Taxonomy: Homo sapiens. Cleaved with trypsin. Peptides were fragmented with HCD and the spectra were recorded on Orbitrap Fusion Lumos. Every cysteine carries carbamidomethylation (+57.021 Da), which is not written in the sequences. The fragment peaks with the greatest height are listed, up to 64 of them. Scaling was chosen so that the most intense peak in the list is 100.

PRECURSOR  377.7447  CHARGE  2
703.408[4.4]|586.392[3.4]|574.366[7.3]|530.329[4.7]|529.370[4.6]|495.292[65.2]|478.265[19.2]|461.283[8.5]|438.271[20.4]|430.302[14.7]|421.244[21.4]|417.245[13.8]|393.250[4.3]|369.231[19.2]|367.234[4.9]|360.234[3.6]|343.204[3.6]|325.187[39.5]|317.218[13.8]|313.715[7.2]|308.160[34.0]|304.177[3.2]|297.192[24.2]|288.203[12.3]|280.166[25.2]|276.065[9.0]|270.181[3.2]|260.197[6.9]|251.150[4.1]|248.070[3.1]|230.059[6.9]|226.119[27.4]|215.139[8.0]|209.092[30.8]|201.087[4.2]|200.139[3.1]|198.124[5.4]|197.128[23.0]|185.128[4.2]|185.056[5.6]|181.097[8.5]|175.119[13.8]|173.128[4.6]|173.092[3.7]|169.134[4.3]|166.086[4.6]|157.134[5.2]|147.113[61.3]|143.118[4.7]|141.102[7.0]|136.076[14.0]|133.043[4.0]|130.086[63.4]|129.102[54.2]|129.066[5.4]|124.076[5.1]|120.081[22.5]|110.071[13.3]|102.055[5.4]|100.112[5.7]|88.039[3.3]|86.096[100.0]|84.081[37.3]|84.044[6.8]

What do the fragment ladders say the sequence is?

The precursor sits at m/z 377.7447 with charge 2+, so the neutral mass is 753.475 Da.

We read the y series from the C-terminus, starting from water plus a proton (19.018):
y1 147.113: +128.095 = K
y2 260.197: +113.084 = L/I
y3 317.218: +57.021 = G
y4 430.302: +113.084 = L/I
y5 529.370: +99.068 = V
Beyond the last y ion, up to the whole peptide (MH+): 225.11 = tentatively P + Q, order unknown

Reading the b ions from the N-terminus, with a proton (1.007) as the start:
b 129.066: +128.059 = tentatively Q, or A + G, order unknown
b 226.119: +97.053 = P
b 325.187: +99.068 = V
b 438.271: +113.084 = L/I
b 495.292: +57.021 = G
Remainder from the last b ion to MH+ minus water: 241.18 = tentatively K + L/I, order unknown

Putting the steps together: (128.059 Da)PVLGLK. This is not a full sequence. Read L as L or I.

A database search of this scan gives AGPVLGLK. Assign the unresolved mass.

128.059 = AG (calculated 128.059)
Whole peptide: calculated 753.475 Da, measured 753.475.

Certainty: 0.99
Annotated peaks: 147.113: y(1) +K, 260.197: y(2) +L, 317.218: y(3) +G, 430.302: y(4) +L, 529.370: y(5) +V, 313.715: y(6)^2+ +P, 129.066: b(2) +AG, 226.119: b(3) +P, 325.187: b(4) +V, 438.271: b(5) +L, 495.292: b(6) +G, 129.102: y(1)-H2O, 130.086: y(1)-NH3, 198.124: a(3), 297.192: a(4), 369.231: precursor-NH3^2+, 169.134: int(PV-CO), 197.128: int(PV), 270.181: int(VLG), 367.234: int(GPVL), 84.081: imm. K-NH3, 86.096: imm. L/I